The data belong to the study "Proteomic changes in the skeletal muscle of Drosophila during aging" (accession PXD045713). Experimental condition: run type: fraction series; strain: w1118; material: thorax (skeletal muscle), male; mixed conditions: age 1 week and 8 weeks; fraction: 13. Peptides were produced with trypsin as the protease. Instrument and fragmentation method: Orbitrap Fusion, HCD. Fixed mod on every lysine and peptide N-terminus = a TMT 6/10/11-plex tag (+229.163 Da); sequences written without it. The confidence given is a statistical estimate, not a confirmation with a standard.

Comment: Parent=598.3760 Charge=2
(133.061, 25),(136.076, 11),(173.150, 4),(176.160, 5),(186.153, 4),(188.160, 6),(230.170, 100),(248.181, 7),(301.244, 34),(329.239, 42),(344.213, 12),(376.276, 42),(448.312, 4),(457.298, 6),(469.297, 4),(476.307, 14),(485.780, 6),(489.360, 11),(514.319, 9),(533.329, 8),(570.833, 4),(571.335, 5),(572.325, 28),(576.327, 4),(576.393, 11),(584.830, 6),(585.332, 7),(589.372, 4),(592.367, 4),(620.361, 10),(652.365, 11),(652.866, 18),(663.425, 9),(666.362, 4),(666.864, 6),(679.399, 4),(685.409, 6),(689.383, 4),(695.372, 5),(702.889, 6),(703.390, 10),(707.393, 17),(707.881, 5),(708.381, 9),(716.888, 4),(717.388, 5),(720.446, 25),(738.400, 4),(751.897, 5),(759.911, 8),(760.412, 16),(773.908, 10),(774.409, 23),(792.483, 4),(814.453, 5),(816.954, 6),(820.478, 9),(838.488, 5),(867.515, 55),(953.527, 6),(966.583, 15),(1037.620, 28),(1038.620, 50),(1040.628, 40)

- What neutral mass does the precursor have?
  Evaluating 2 × (m/z − 1.00728) gives 1194.737 Da.

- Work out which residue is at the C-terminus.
  The residue is lysine (K).

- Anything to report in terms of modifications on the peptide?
  No, nothing to report.

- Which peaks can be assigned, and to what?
  m/z 376.276: y1 +K
m/z 489.360: y2 +I
m/z 576.393: y3 +S
m/z 663.425: y4 +S
m/z 720.446: y5 +G
m/z 867.515: y6 +F
m/z 329.239: b1 +V
m/z 476.307: b2 +F
m/z 533.329: b3 +G
m/z 620.361: b4 +S
m/z 707.393: b5 +S
m/z 820.478: b6 +I
m/z 689.383: b5-H2O
m/z 301.244: a1
m/z 448.312: a2
m/z 592.367: a4
m/z 679.399: a5
m/z 792.483: a6
m/z 589.372: precursor-H2O(2+)
m/z 230.170: intact tag

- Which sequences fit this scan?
  VFGSSIK, probability 99%

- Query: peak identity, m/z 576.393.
  What appears at m/z 576.393 is y3, namely the last 3 residues (SIK), charge 1+.

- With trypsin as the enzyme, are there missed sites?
  The peptide contains none.

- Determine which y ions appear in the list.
  y1, y2, y3, y4, y5 and y6.

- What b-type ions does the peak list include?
  b1, b2, b3, b4, b5 and b6.